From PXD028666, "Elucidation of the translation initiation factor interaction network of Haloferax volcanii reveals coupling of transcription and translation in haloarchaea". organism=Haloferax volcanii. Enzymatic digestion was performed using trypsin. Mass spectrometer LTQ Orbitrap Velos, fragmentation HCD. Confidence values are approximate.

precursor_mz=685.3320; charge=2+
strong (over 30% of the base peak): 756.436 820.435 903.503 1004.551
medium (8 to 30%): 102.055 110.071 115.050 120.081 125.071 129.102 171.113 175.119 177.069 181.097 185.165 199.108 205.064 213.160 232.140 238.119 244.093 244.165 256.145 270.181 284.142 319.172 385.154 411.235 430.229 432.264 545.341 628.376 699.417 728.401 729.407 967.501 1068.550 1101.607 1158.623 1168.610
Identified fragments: y1 = 175.119, y2 = 232.140, y3 = 319.172, y5 = 545.341, y8 = 820.435, y9 = 967.501, y10 = 1068.550, b2 = 205.064, y6-CH4SO = 628.376, y7-CH4SO = 699.417, y8-CH4SO = 756.436, y9-CH4SO = 903.503, y10-CH4SO = 1004.551, y11-CH4SO = 1101.607, y12-CH4SO = 1158.623, b3-CH4SO = 238.119, b4-H2O = 385.154, a2 = 177.069, imm(F) = 120.081
Candidate sequences:
1) M[+15.9949]GPTFGAM[+15.9949]LLSGR (confidence 99%)
Mods: oxidation on M1 and oxidation on M8
Formula: C58H96N16O18S2
Theoretical neutral mass: 1368.6530 Da
Source protein: Thiamine thiazole synthase (thi4, D4GSS5)
Residues: 268-280
Taxon: Haloferax volcanii